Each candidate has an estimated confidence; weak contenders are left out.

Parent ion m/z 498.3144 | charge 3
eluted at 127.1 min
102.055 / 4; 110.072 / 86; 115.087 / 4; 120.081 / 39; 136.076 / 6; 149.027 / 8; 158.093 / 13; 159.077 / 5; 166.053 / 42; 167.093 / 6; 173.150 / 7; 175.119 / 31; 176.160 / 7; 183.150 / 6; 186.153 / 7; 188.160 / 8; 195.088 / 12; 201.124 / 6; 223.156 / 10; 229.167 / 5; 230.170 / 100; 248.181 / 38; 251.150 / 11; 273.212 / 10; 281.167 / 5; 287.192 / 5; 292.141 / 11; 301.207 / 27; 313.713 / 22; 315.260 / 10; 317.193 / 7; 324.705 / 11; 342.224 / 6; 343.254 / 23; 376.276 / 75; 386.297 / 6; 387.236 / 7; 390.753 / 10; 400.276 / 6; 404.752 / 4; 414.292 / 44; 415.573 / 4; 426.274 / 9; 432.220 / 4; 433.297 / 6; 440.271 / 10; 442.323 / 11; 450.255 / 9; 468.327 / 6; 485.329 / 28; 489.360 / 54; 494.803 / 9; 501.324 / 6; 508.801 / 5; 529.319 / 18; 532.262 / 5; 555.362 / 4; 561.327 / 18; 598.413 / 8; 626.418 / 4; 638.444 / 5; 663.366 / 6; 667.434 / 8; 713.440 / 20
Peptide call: (+229.16)-ALALDPGHLK(+229.16)
Probability: 0.99
Mods: a TMT 6/10/11-plex tag on the N-terminus and a TMT 6/10/11-plex tag on K10
Error: +2.3 ppm
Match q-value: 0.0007
Neutral mass: 1491.921 Da
Fragment annotation:
m/z 110.07: Imm-H
m/z 230.17: whole tag
m/z 273.21: a1
m/z 292.14: int. PGH
m/z 301.21: b1
m/z 313.71: y3++
m/z 342.22: y4++
m/z 376.28: y1
m/z 386.30: a2
m/z 390.75: y5++
m/z 414.29: b2
m/z 485.33: b3
m/z 489.36: y2
m/z 598.41: b4
m/z 626.42: y3
m/z 713.44: b5

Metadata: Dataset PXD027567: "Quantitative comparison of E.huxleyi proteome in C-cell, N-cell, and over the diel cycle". Taxonomy: Emiliania huxleyi. Proteolysis was carried out with trypsin. Mass spectrometer Q Exactive HF, fragmentation HCD.